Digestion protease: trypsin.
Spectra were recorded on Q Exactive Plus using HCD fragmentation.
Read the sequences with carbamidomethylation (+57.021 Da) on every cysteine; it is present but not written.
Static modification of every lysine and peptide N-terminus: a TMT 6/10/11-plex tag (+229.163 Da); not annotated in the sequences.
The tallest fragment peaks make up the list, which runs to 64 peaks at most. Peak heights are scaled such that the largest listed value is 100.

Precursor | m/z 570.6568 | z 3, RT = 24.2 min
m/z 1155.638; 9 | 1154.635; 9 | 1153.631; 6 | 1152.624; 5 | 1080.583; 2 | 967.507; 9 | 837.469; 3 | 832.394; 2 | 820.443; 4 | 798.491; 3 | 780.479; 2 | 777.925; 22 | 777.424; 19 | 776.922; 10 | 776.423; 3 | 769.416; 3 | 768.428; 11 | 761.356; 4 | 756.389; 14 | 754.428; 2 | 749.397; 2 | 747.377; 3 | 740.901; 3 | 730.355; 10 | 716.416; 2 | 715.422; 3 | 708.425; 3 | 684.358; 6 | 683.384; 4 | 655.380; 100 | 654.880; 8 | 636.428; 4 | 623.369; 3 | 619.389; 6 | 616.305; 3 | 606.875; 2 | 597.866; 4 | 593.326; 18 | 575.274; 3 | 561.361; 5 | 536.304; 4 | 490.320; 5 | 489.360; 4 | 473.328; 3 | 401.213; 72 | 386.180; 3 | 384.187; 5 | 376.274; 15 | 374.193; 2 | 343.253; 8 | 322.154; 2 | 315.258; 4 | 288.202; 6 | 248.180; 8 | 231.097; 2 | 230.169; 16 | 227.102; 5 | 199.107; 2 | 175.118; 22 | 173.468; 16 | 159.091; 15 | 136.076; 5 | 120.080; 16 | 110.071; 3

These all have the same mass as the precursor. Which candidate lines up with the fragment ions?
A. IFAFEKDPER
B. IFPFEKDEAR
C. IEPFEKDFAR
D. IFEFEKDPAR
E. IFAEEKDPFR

Pick A, IFAFEKDPER.

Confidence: 99%
Peak identities: Imm-F (120.080); y1 (175.118); int PE-CO (199.107); int PE (227.102); cleaved tag (230.169); a1 (315.258); b1 (343.253); y3-NH3 (384.187); y3 (401.213); b2 (490.320); b3 (561.361); b6++ (597.866); b7++ (655.380); y9++ (684.358); b4 (708.425); int FEKD (749.397); b9++ (768.428); b5 (837.469)